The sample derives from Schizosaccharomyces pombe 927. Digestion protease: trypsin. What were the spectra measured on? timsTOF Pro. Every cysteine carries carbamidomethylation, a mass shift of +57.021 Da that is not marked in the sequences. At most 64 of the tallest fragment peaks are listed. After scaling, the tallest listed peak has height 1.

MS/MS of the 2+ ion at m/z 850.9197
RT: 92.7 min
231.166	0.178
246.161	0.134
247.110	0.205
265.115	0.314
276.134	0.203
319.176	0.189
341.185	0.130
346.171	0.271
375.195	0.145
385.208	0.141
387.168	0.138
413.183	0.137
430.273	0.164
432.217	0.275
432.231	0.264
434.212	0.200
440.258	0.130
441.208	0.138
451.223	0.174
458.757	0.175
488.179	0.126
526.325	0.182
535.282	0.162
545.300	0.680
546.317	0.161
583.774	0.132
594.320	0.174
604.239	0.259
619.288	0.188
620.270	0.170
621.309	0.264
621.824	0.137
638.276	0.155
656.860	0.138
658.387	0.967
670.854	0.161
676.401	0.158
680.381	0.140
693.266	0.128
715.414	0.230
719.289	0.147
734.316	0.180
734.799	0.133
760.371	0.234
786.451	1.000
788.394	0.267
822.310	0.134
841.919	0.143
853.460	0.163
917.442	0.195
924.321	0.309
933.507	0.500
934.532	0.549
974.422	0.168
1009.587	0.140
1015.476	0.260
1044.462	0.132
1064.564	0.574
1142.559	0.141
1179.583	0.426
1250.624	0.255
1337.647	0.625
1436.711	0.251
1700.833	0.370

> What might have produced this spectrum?
YTVSADMFQLLGEAR
Reliability: very high

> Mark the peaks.
247.110	b2-18
265.115	b2
276.134	int. FQ
346.171	b3-18
375.195	y3
385.208	y7-17^2
432.217	y4
451.223	b4
545.300	y5
658.387	y6
760.371	y14-18^2
786.451	y7
841.919	precursor-18^2
933.507	y8
1064.564	y9
1179.583	y10
1250.624	y11
1337.647	y12
1436.711	y13
1700.833	precursor